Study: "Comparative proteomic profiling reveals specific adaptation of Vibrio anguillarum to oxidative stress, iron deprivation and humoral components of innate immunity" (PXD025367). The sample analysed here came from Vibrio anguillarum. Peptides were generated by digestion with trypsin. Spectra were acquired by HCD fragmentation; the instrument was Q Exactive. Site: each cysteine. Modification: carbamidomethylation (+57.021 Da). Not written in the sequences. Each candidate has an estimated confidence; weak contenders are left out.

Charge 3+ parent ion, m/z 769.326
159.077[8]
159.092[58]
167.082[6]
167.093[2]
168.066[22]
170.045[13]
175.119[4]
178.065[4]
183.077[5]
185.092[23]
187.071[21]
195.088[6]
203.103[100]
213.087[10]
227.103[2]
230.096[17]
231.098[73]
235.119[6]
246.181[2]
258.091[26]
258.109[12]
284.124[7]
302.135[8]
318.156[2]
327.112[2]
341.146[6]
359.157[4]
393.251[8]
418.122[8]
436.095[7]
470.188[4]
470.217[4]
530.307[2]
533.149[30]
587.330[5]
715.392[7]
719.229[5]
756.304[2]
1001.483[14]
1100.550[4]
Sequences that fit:
#1 TEAGEPCCDWVGNDGAGHFVK 99%
Matched intensity: 83% | Cleavages seen: 10 of 20 | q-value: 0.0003 | Organism: Vibrio anguillarum
Annotated peaks: GE-CO internal 159.077; immonium W 159.092; GH-CO internal 167.093; GE internal 187.071; GH internal 195.088; a2 203.103; b2-H2O 213.087; EP internal 227.103; PC-CO internal 230.096; b2 231.098; y2 246.181; PC internal 258.091; EAG internal 258.109; b3-H2O 284.124; b3 302.135; b4-H2O 341.146; b4 359.157; y3 393.251; PCC internal 418.122; CCD internal 436.095; b5-H2O 470.188; y4 530.307; PCCD internal 533.149; y5 587.330; y7 715.392; PCCDW internal 719.229; y10 1001.483; y11 1100.550